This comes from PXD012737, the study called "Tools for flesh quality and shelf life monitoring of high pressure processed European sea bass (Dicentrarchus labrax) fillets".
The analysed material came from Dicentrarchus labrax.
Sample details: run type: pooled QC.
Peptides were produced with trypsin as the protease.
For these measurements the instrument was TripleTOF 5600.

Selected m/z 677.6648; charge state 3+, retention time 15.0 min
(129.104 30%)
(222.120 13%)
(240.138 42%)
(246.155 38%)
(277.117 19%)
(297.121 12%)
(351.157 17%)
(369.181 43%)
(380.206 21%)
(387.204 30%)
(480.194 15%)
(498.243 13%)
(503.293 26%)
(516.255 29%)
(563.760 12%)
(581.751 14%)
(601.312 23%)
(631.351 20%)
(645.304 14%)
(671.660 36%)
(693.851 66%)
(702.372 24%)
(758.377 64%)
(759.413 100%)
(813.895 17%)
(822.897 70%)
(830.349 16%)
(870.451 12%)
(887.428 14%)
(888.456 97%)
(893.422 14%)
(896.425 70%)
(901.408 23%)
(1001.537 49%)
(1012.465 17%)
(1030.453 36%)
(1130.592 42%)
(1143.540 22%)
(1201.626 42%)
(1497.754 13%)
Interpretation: (pyro)-QKFEEGQAELEGAQKEAR, confident, 99%
Modified residues: cyclisation to pyroglutamate on the N-terminus
Calculated monoisotopic mass: 2029.9705 Da
Matched intensity: 84%
Bond coverage: 12 of 17
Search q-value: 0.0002
Fragment matches:
- b2-H2O+, 222.120
- b2+, 240.138
- y2+, 246.155
- int(FE), 277.117
- y7++, 380.206
- b3+, 387.204
- b4-H2O+, 498.243
- y4+, 503.293
- b4+, 516.255
- b10-NH3++, 563.760
- y11++, 601.312
- y5+, 631.351
- p-H2O+++, 671.660
- y13++, 693.851
- y14++, 758.377
- y7+, 759.413
- y15-H2O++, 813.895
- y15++, 822.897
- y8-H2O+, 870.451
- y16-H2O++, 887.428
- y8+, 888.456
- b16++, 893.422
- y16++, 896.425
- b8+, 901.408
- y9+, 1001.537
- b9+, 1030.453
- y10+, 1130.592
- b10+, 1143.540
- y11+, 1201.626
- y14-H2O+, 1497.754